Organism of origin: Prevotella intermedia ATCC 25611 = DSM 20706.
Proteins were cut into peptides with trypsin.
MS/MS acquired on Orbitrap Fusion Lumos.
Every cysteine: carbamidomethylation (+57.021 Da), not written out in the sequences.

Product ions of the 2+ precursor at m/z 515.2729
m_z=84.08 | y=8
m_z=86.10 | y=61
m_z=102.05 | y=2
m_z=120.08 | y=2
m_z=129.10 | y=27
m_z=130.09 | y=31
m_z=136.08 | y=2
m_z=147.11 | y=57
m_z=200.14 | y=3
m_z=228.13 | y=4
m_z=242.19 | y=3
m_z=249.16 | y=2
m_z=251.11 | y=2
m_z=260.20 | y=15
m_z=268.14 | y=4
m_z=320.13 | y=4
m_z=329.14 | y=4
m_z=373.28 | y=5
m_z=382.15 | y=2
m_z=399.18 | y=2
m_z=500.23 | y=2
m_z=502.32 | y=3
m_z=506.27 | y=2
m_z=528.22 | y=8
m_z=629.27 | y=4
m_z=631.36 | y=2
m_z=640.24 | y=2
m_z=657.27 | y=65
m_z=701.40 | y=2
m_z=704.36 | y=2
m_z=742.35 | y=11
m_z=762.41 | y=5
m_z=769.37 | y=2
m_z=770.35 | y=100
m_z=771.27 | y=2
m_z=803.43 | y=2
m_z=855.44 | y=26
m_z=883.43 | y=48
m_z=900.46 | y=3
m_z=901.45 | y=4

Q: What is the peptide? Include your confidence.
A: (-17.03)-QRMEELIK
Est. probability: 99%
Other possibilities: n/a

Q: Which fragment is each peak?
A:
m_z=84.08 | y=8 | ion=imm. K-NH3
m_z=86.10 | y=61 | ion=imm. L/I
m_z=102.05 | y=2 | ion=imm. E
m_z=120.08 | y=2 | ion=?
m_z=129.10 | y=27 | ion=y1-H2O
m_z=130.09 | y=31 | ion=y1-NH3
m_z=136.08 | y=2 | ion=?
m_z=147.11 | y=57 | ion=y1
m_z=200.14 | y=3 | ion=?
m_z=228.13 | y=4 | ion=?
m_z=242.19 | y=3 | ion=y2-H2O
m_z=249.16 | y=2 | ion=?
m_z=251.11 | y=2 | ion=b2-NH3
m_z=260.20 | y=15 | ion=y2
m_z=268.14 | y=4 | ion=b2
m_z=320.13 | y=4 | ion=b5-H2O(2+)
m_z=329.14 | y=4 | ion=b5(2+)
m_z=373.28 | y=5 | ion=y3
m_z=382.15 | y=2 | ion=b3-NH3
m_z=399.18 | y=2 | ion=b3
m_z=500.23 | y=2 | ion=a4
m_z=502.32 | y=3 | ion=y4
m_z=506.27 | y=2 | ion=precursor-H2O(2+)
m_z=528.22 | y=8 | ion=b4
m_z=629.27 | y=4 | ion=a5
m_z=631.36 | y=2 | ion=y5
m_z=640.24 | y=2 | ion=b5-NH3
m_z=657.27 | y=65 | ion=b5
m_z=701.40 | y=2 | ion=?
m_z=704.36 | y=2 | ion=?
m_z=742.35 | y=11 | ion=a6
m_z=762.41 | y=5 | ion=y6
m_z=769.37 | y=2 | ion=?
m_z=770.35 | y=100 | ion=b6
m_z=771.27 | y=2 | ion=?
m_z=803.43 | y=2 | ion=?
m_z=855.44 | y=26 | ion=a7
m_z=883.43 | y=48 | ion=b7
m_z=900.46 | y=3 | ion=?
m_z=901.45 | y=4 | ion=?

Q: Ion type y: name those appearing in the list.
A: y1, y2, y3, y4, y5 and y6.

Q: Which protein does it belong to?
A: Peptidase M13 (CTM53_01135, A0AAJ3RQY7), residues 375 to 382; number of other genes with the same peptide: 13.

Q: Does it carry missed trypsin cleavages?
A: Yes, 1: after R2.